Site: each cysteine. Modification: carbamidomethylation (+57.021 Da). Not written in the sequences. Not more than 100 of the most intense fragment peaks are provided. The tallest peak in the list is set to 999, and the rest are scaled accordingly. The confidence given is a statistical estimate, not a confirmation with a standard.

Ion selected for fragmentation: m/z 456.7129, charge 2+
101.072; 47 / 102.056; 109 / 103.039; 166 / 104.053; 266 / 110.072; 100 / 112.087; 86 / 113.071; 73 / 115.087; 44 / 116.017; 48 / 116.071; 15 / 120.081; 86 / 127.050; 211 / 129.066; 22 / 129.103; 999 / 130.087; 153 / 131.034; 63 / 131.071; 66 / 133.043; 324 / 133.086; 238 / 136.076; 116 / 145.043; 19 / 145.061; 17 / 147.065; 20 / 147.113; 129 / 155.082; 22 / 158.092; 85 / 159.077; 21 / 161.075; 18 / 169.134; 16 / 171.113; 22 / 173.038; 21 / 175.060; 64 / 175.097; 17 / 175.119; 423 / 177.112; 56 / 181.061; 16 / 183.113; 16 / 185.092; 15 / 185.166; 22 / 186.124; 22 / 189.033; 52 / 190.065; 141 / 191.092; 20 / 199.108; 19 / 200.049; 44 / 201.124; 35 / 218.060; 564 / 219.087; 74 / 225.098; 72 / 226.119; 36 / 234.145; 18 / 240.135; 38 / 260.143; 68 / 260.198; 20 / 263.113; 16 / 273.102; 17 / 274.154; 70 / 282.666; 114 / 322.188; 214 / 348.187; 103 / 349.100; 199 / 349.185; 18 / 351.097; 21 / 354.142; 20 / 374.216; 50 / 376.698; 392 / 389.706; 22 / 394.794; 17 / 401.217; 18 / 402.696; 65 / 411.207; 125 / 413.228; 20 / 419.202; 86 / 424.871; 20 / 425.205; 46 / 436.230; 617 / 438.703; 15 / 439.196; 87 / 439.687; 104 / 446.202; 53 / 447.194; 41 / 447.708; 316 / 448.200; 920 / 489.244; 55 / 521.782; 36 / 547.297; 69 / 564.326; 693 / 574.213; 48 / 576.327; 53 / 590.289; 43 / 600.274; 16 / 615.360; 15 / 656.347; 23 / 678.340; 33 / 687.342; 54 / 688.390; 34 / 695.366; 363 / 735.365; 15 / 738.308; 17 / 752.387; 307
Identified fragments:
104.053	immonium M
112.087	immonium R-NH3
120.081	immonium F
133.043	a(1)
158.092	y(1)-NH3
175.119	y(1)
190.065	a(2)
200.049	b(2)-H2O
218.060	b(2)
260.143	MK internal
274.154	y(4)-NH3++
282.666	y(4)++
322.188	y(2)
348.187	y(5)++
349.100	b(3)
376.698	y(6)++
419.202	y(3)-NH3
436.230	y(3)
447.708	p-H2O++
448.200	p-NH3++
547.297	y(4)-NH3
564.326	y(4)
574.213	b(5)-NH3
678.340	y(5)-NH3
695.366	y(5)
735.365	y(6)-NH3
738.308	b(6)
752.387	y(6)
What it could be:
#1 CGMKNFR, near certain
Mods: only the fixed ones | Molecular formula: C37H61N13O10S2 | Precursor error: +0.7 ppm | Share of listed intensity explained: 60% | Bonds covered: 6 of 6 | Species: Homo sapiens | Observed mass: 911.411 Da

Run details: The sample comes from Homo sapiens. Conditions of this sample: strain: K562; material: cytoplasmic fraction; extract: total protein; method: nanoLC-MS/MS Q Exactive Plus, data-dependent. The digestion used trypsin. Ions fragmented via HCD.